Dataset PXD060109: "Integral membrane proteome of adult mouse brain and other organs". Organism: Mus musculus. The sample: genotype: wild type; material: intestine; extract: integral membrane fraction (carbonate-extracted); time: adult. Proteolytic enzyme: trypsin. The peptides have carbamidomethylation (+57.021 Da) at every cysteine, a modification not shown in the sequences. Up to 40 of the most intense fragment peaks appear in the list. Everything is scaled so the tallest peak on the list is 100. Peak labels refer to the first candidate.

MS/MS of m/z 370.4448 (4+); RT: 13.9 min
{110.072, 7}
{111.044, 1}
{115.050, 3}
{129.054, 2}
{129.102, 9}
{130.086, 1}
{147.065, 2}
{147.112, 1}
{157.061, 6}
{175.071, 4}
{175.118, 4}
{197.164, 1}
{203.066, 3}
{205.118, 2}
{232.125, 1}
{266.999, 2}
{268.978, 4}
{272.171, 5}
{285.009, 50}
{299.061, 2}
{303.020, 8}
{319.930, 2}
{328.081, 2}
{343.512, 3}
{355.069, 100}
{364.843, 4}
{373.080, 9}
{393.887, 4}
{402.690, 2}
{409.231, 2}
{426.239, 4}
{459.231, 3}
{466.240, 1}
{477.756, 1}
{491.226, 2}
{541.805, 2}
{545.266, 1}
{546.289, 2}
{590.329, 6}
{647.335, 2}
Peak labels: 110.072 imm. H; 175.071 a2; 175.118 y1; 203.066 b2; 205.118 y3++; 272.171 y2; 319.930 y11++++; 393.887 y10+++; 409.231 y3; 426.239 y11+++; 477.756 y8++; 541.805 y9++; 546.289 y4; 590.329 y10++; 647.335 y5
First choice: SDPPKAHVTHHPR
Match confidence: confident
Error: -2.5 ppm; Bond coverage: 9 of 12; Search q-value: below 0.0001; Taxon: Mus musculus; Residues whose order the peaks leave open: S1-D2, A6-V8